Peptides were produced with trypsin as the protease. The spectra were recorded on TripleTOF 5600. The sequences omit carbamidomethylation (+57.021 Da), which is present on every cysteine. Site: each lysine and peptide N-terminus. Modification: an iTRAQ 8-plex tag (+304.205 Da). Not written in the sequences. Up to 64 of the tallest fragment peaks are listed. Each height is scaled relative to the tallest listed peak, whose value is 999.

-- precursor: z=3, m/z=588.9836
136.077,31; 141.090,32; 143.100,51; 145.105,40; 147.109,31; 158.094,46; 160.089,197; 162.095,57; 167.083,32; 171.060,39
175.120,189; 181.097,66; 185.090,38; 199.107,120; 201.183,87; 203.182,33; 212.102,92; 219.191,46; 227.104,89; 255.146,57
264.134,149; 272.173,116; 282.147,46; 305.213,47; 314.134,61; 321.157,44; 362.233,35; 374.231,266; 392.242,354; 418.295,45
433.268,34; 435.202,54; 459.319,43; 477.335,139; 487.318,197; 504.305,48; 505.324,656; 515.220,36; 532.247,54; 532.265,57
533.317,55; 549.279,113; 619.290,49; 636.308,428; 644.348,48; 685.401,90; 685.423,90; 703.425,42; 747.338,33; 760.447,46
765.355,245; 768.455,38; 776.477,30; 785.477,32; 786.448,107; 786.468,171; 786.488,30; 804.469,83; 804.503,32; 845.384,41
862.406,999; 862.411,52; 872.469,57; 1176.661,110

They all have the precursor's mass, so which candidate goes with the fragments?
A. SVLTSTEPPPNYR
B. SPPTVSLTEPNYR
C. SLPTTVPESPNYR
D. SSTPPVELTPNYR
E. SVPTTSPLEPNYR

C = SLPTTVPESPNYR. b and y ions matched to peaks: 3 for A, 4 for B, 9 for C, 3 for D and 3 for E.

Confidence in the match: very strong
Peaks accounted for:
mz,ion
136.077,Imm-Y
158.094,y1-NH3
167.083,SP-H2O internal
175.120,y1
181.097,PT-H2O internal
185.090,SP internal
199.107,PT internal
212.102,PN internal
227.104,PE internal
305.213,whole tag
314.134,PES internal
321.157,y2-NH3
392.242,b1
435.202,y3-NH3
477.335,a2
487.318,b2-H2O
505.324,b2
532.247,y4-NH3
549.279,y4
619.290,y5-NH3
636.308,y5
685.423,b4-H2O
703.425,b4
747.338,y6-H2O
765.355,y6
776.477,a5
786.468,b5-H2O
804.469,b5
845.384,y7-NH3
862.406,y7